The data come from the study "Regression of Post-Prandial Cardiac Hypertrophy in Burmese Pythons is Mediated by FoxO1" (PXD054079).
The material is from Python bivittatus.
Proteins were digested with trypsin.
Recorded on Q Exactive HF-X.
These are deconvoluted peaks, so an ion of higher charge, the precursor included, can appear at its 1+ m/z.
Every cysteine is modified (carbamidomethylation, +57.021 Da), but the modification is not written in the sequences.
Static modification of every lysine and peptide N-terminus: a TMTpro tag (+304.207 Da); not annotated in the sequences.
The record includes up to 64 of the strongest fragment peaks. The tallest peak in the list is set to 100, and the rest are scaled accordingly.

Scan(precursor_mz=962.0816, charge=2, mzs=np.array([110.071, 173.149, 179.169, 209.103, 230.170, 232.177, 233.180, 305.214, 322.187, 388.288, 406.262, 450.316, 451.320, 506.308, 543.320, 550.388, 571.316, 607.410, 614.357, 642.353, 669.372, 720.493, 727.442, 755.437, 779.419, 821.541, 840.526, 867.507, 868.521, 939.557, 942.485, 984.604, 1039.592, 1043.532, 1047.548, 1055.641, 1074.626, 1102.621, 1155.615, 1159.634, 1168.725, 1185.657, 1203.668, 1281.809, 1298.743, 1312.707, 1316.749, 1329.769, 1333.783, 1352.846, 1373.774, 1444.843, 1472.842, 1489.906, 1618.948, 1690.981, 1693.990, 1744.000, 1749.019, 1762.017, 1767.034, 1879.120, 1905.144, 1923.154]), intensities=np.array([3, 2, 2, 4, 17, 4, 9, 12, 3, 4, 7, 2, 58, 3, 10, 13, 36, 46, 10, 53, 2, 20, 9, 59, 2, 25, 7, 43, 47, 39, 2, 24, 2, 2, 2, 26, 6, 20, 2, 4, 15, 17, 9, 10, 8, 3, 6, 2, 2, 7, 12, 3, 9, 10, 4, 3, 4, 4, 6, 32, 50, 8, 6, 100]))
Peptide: EHALLAYTLGVK
How sure: very strong, 99%
Mods: only the fixed ones; Molecular formula: C77[13C]14H149N17[15N]4O23; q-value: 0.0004; Observed mass: 1922.149 Da; Order not fixed by the main ion series: none
Fragment matches: precursor at 1923.15; b4 at 755.44; y1 at 451.32; b3 at 642.35; b5 at 868.52; y3 at 607.41; b6 at 939.56; b2 at 571.32; y7 at 1055.64; y5 at 821.54; y6 at 984.60; b7 at 1102.62; y4 at 720.49; b8-H2O at 1185.66; y8 at 1168.73; y2 at 550.39; b10 at 1373.77; cleaved tag at 305.21; a2 at 543.32; a3 at 614.36; y11 at 1489.91; y9 at 1281.81; a4 at 727.44; b11 at 1472.84; b8 at 1203.67; b9-H2O at 1298.74; y10 at 1352.85; a5 at 840.53; a1 at 406.26; b9 at 1316.75; a7 at 1074.63; internal HA at 209.10; internal HAL at 322.19; H immonium at 110.07; a11 at 1444.84